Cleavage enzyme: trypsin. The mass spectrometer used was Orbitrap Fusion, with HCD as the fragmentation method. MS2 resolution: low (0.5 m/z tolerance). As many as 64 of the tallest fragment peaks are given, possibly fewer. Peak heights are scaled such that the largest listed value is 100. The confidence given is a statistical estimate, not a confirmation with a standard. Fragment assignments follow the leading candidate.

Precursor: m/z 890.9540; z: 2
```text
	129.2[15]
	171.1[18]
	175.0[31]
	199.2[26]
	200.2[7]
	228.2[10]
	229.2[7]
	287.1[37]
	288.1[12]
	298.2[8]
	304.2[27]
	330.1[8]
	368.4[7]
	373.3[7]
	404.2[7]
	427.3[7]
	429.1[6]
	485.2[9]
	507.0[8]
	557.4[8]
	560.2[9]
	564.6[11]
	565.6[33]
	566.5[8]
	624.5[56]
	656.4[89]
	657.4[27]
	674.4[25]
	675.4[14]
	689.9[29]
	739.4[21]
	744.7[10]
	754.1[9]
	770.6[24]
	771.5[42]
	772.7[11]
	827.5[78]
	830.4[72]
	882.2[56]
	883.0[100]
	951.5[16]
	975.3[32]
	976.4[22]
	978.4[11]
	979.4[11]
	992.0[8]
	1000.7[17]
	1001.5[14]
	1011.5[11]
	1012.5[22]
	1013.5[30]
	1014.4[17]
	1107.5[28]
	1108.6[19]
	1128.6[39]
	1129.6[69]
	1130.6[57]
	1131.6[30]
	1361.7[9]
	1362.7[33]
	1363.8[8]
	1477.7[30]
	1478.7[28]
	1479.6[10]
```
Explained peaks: 175.0 = y1 +R, 288.1 = y2 +L, 978.4 = y8, 1107.5 = y9 +E, 1477.7 = y13, 739.4 = y13^2+, 304.2 = b2 +FR, 674.4 = b6, 975.3 = b9 +EGD, 287.1 = b2-NH3, 373.3 = a3, 882.2 = prec-H2O^2+, 675.4 = b6 13C, 976.4 = b9 13C, 1108.6 = y9 13C, 1478.7 = y13 13C
Ranking:
  FRPGTDEGDYQVKLR 90%
Formula: C78H121N23O25
Theoretical neutral mass: 1779.8904 Da
Mass error: +1.7 ppm
Share of listed intensity explained: 26%
Cleavages seen: 6 of 14
Order not fixed by the main ion series: F1-R2, P3-D6, G8-D9, Y10-K13